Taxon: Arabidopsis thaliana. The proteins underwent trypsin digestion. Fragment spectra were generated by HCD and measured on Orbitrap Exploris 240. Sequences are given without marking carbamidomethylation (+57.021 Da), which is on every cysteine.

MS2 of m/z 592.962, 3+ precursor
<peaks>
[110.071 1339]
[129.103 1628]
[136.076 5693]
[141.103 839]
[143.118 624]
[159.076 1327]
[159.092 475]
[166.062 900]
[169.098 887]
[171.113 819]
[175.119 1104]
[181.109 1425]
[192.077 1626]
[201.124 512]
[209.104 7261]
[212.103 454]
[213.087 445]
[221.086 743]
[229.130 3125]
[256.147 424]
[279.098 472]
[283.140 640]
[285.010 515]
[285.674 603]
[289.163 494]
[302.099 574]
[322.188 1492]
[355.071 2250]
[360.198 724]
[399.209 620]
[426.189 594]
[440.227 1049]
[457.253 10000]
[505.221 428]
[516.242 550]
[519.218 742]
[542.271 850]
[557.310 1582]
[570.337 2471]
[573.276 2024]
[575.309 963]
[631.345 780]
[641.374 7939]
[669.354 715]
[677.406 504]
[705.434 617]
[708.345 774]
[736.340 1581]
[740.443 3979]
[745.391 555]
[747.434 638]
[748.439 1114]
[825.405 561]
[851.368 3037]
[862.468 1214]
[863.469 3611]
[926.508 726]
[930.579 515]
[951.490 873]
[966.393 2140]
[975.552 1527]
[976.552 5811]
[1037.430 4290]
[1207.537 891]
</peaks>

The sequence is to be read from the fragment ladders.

The precursor at m/z 592.962, charge 3+, has a neutral mass of 1775.864 Da.

y-ion series, C-terminus onward, starting at 19.018 (water plus a proton):
y1 175.119: +156.101 = R
y? 289.163: +114.044 = perhaps N, or G + G
y? 360.198: +71.035 = A
y? 457.253: +97.055 = P
y? 570.337: +113.084 = L/I
y? 641.374: +71.037 = A
y? 740.443: +99.069 = V
y? 926.508: +186.065 = a gap, perhaps W, or A + D, or E + G
Difference between MH+ and the last y ion: 850.36 = a gap (residues unknown)

b ions, from the N-terminus, starting at a proton (1.007):
b? 573.276: +572.269 = a gap (residues unknown)
b? 736.340: +163.064 = Y
b? 851.368: +115.028 = D
b? 966.393: +115.025 = perhaps D
b? 1037.430: +71.037 = A
b? 1207.537: +170.107 = a gap, perhaps A + V, or G + L/I

These steps get as far as [572.269 Da]YD[115.025 Da]AVALPA[114.044 Da]R, leaving the gaps open. L = Leu or Ile.

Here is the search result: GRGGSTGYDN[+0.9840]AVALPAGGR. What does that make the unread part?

572.269 Da is GRGGSTG, whose residues add up to 572.267.
115.025 Da is N[+0.9840], whose residues add up to 115.027.
114.044 Da is GG, whose residues add up to 114.043.
Total: 1775.855 Da calculated, 1775.864 Da from the precursor.

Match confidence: 99%
Ion assignments: 175.119 = y1 | 289.163 = y3 | 360.198 = y4 | 457.253 = y5 | 229.130 = y5²⁺ | 570.337 = y6 | 285.674 = y6²⁺ | 641.374 = y7 | 740.443 = y8 | 926.508 = y10 | 573.276 = b7 | 736.340 = b8 | 851.368 = b9 | 426.189 = b9²⁺ | 966.393 = b10 | 1037.430 = b11 | 519.218 = b11²⁺ | 1207.537 = b13 | 440.227 = y5-NH3 | 708.345 = a8 | 141.103 = int. PA-CO | 143.118 = int. AV-CO | 159.076 = int. TG | 169.098 = int. PA | 171.113 = int. AV | 279.098 = int. YD | 283.140 = int. PAGG | 302.099 = int. DN[+0.9840]A | 136.076 = imm Y